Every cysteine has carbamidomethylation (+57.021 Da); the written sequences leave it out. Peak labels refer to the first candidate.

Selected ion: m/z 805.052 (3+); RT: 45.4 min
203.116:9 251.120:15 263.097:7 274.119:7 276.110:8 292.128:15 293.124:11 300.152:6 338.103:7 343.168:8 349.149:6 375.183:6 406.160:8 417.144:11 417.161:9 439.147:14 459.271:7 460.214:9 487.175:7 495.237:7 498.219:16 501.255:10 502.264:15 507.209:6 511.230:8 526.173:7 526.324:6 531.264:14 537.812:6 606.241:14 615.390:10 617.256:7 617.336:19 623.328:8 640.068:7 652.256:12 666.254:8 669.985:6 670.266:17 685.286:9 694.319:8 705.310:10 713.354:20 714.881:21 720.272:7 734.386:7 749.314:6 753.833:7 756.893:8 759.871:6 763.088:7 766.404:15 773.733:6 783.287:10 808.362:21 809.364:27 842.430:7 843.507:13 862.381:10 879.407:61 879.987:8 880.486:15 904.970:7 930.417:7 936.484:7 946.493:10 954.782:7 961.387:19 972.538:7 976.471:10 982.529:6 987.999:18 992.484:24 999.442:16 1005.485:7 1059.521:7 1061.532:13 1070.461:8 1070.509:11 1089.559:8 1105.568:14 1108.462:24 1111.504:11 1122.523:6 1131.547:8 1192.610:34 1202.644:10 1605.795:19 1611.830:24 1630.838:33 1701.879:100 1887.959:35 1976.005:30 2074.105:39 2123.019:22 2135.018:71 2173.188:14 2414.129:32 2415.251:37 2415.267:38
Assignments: 251.12 (a2); 300.15 (int(TTP)); 439.15 (b3); 526.17 (b4); 615.39 (y6); 714.88 (y13++); 756.89 (y14-NH3++); 783.29 (b6); 842.43 (y16-H2O++); 843.51 (y8); 972.54 (y9); 988.00 (y18++); 1059.52 (y19-NH3++); 1111.50 (b20-NH3++); 1202.64 (y11); 1630.84 (y15); 1701.88 (y16); 1887.96 (y17); 2135.02 (y19)
Sequence: FMCSWATTPEMVEDLGAALKR 99%
Mods: only the fixed ones | Intensity explained: 27% | Bonds covered: 10 of 20 | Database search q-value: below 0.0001 | Source protein: Low-specificity L-threonine aldolase (CCNA_03190, A0A0H3CBP0) | Protein's organism: Caulobacter vibrioides | Neutral mass: 2412.134 Da

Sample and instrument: The sample analysed here came from Caulobacter vibrioides NA1000. The sample: strain: NA1000; material: whole cells. Protein cleavage by trypsin. The instrument was timsTOF Pro.